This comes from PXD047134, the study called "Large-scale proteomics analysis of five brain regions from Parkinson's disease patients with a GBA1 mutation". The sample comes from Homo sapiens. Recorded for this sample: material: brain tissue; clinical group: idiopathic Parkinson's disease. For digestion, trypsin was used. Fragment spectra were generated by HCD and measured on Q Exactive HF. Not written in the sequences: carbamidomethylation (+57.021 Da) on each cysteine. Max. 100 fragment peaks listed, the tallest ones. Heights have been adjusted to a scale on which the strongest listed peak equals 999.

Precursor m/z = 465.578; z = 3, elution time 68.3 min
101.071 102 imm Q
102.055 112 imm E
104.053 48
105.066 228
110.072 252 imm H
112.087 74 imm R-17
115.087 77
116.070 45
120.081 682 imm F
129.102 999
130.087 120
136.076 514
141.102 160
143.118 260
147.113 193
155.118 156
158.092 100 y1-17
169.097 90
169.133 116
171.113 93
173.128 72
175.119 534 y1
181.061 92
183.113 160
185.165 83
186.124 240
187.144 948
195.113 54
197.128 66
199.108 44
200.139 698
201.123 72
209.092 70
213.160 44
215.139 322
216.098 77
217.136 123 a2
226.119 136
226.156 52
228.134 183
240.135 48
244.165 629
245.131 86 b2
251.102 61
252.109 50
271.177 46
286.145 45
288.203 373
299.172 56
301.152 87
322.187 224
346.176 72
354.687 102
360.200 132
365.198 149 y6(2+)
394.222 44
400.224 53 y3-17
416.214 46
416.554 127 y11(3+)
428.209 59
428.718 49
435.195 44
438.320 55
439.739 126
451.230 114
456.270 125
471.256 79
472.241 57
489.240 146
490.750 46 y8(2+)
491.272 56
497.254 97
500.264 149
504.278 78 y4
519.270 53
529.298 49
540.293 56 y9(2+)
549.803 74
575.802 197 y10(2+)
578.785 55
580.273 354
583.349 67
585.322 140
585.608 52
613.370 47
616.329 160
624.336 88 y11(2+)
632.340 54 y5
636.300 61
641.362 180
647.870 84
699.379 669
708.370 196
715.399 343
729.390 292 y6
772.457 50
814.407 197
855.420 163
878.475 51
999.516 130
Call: FPAVNHPQSLER
ID confidence: very strong
Competing matches: none
Modifications: none | Formula: C62H95N19O18 | Intensity explained: 20% | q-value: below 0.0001 | Protein: Cyclin-dependent kinase-like 5 (CDKL5, O76039) | Location: 249-260 | Protein's organism: Homo sapiens | Precursor neutral mass: 1393.712 Da | Residues whose order the peaks leave open: N5-H6, S9-E11
Looks chimeric with: TIVSIGDPK, 2+, precursor 465.27. Ions: y1 147.11, b2 215.14, y2 244.17, y4 416.21, y5 529.30, y6 616.33, y7 715.40